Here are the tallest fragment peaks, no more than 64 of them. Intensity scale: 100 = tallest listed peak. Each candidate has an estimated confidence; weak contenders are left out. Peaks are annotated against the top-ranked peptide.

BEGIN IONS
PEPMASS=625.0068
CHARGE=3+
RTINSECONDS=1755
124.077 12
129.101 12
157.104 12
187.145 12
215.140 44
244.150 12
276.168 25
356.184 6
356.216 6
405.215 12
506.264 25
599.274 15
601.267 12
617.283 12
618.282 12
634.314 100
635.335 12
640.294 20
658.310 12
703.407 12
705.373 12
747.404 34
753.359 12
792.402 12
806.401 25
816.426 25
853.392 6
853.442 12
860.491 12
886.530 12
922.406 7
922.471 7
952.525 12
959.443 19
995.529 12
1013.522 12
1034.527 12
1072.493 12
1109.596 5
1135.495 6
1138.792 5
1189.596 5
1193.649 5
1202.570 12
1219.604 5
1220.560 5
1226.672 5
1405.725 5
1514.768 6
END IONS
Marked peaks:
a2	215.140
y2	276.168
b3	356.216
y3	405.215
y4	506.264
y5-NH3	617.283
y5	634.314
y6	747.404
y7	860.491
b9-H2O	995.529
b9	1013.522
b10-NH3	1109.596
y10-NH3	1202.570
y10	1219.604
Ranked matches:
1) ELIIGKDDELLQTETR (90%)
Mods: none
Chemical formula: C80H137N21O30
Calculated mass: 1871.9840 Da
Mass error: +7.8 ppm
Protein match: Uncharacterized protein At5g02240-like (LOC101510337, A0A1S2XP83)
Species: Cicer arietinum
Order not fixed by the main ion series: E1-I3, I4-K6, D7-E9, T15-R16

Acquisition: Sample: Cicer arietinum. Phosphoproteome study of chickpea seeds across three sequential developmental phases (nutrient synthesis, accumulation and utilization), spanning the photoheterotrophic developing seed to mature and germinating seeds. TiO2-enriched phosphopeptides from each phase were analysed in triplicate. The peptides come from proteins digested with trypsin. Instrument used: TripleTOF 6600.